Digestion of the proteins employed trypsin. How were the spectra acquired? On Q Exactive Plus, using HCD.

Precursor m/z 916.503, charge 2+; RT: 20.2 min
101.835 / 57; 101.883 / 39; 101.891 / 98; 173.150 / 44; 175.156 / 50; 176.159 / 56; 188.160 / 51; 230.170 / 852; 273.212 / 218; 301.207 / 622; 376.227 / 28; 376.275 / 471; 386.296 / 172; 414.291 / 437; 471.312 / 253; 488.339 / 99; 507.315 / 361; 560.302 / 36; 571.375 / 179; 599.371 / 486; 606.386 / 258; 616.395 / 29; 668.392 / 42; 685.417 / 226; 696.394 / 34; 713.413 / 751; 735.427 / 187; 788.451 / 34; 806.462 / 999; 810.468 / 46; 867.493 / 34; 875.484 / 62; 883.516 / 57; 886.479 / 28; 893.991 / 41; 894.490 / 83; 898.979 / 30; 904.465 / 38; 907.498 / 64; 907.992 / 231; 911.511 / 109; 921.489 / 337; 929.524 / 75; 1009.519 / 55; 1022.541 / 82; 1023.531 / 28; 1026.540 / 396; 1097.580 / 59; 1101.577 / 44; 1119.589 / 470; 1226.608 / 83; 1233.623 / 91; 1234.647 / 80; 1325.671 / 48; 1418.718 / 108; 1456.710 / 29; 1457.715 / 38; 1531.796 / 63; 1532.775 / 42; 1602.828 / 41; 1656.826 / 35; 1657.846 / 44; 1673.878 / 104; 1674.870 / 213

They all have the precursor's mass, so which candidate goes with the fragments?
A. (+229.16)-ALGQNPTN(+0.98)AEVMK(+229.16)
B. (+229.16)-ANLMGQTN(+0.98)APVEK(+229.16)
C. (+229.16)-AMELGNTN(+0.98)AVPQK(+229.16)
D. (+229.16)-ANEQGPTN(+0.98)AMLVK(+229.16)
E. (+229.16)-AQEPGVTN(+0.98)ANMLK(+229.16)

A, sequence (+229.16)-ALGQNPTN(+0.98)AEVMK(+229.16).

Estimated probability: 99%
Ion assignments: y(1)+ 376.275, y(2)+ 507.315, y(3)+ 606.386, y(4)+ 735.427, y(5)+ 806.462, y(6)+ 921.489, y(7)+ 1022.541, y(8)+ 1119.589, y(8)++ 560.302, y(9)+ 1233.623, y(11)+ 1418.718, y(12)+ 1531.796, b(1)+ 301.207, b(2)+ 414.291, b(3)+ 471.312, b(4)+ 599.371, b(5)+ 713.413, b(6)+ 810.468, b(7)+ 911.511, b(8)+ 1026.540, b(9)+ 1097.580, b(10)+ 1226.608, y(5)-H2O+ 788.451, y(6)-NH3+ 904.465, y(8)-H2O+ 1101.577, b(7)-NH3+ 894.490, b(8)-NH3+ 1009.519, a(1)+ 273.212, a(2)+ 386.296, a(4)+ 571.375, a(5)+ 685.417, a(7)+ 883.516, prec-H2O++ 907.498, prec-NH3++ 907.992, whole tag 230.170